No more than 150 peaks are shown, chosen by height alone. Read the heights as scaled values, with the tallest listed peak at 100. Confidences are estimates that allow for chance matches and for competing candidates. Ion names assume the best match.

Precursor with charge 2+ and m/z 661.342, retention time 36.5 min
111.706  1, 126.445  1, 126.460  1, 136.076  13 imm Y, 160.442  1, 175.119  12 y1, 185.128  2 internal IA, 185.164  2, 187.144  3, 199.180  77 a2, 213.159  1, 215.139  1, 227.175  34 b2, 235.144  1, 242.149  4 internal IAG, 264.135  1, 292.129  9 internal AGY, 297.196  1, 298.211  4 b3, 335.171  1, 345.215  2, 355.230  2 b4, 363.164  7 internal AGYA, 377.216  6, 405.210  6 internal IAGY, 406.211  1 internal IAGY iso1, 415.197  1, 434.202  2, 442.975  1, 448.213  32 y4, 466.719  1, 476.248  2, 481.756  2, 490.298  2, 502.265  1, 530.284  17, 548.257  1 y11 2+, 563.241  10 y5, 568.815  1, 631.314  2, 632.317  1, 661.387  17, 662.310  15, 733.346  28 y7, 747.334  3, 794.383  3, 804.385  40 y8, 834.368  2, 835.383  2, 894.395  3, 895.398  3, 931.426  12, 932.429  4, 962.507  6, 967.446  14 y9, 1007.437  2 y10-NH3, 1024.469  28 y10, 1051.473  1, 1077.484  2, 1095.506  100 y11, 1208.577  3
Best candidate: IIAGYAAVDGTDR (prob. 0.99)
Chemical formula: C57H92N16O20; Source protein: Sialidase domain-containing protein (SMACR_05858, A0A8S8ZM55); Precursor neutral mass: 1320.669 Da; Residues whose order the peaks leave open: A7-V8, G10-D12

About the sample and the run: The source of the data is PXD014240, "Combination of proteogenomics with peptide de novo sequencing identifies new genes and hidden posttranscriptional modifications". The sample originates from Sordaria macrospora. The sample: strain: R19027 (wild type); genotype: wild type; genome: PRJNA391581; material: mycelium; time: 7 days; medium: BMM liquid medium; method: trypsin digestion, pH 8. The proteins were cleaved with trypsin.